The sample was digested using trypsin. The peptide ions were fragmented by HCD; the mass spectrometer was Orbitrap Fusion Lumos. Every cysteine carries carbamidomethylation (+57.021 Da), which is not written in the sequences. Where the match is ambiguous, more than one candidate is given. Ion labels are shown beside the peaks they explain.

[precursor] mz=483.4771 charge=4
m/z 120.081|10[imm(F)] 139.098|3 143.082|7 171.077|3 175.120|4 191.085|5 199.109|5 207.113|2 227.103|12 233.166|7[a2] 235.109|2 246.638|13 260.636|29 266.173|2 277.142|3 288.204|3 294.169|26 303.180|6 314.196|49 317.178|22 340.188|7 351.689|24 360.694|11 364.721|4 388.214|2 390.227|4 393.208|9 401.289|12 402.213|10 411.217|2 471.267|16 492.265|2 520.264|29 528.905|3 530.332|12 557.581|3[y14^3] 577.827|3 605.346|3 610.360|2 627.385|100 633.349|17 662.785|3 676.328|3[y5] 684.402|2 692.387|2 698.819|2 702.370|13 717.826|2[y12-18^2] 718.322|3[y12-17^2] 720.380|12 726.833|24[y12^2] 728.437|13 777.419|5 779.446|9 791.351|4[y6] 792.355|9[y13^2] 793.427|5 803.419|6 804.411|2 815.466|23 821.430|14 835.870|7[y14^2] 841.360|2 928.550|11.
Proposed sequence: IFSMGYRGPMN[Deamidated]EDREK
Assignment confidence: low, 50%